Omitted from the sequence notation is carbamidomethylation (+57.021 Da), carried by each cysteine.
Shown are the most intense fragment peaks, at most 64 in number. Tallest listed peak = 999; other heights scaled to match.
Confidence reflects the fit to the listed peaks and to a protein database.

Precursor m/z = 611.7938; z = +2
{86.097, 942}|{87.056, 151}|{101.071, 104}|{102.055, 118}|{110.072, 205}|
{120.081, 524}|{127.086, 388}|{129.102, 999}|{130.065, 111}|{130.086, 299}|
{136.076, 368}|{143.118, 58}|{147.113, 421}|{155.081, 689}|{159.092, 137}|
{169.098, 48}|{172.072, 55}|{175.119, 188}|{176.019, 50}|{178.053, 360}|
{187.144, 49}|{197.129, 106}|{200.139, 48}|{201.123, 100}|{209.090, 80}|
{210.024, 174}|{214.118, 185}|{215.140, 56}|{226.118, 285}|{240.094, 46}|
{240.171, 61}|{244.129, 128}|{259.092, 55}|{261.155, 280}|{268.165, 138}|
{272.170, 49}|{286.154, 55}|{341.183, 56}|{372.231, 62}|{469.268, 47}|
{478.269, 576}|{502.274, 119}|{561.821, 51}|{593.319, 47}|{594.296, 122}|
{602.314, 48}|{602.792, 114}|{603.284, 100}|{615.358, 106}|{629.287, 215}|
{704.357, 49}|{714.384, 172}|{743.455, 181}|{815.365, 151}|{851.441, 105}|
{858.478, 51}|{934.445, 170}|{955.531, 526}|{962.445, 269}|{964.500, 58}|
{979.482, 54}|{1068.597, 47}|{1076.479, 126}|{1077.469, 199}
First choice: EEVRDWFNK [99%]
Modified residues: none
Chemical formula: C55H79N15O17
Theoretical neutral mass: 1221.5778 Da
Precursor mass error: -3.9 ppm
Backbone bonds with an ion: 5 of 8
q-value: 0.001
Measured neutral mass: 1221.573 Da
Peaks accounted for:
87.06  Imm-N
102.06  a1
120.08  Imm-F
129.10  y1-H2O
130.09  y1-NH3
147.11  y1
159.09  Imm-W
244.13  y2-NH3
259.09  b2
261.16  y2
602.79  parent-H2O^2+
603.28  parent-NH3^2+
629.29  b5
815.37  b6
934.45  a7
962.45  b7
964.50  y7
1076.48  b8

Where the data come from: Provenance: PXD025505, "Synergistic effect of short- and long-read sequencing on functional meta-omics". Experimental condition: organism: human gut metagenome; material: feces; clinical group: healthy; extract: protein fraction from sequential DNA/RNA/protein extraction, in-gel tryptic digest. Digestion of the proteins employed trypsin. The peptides were measured on Q Exactive HF.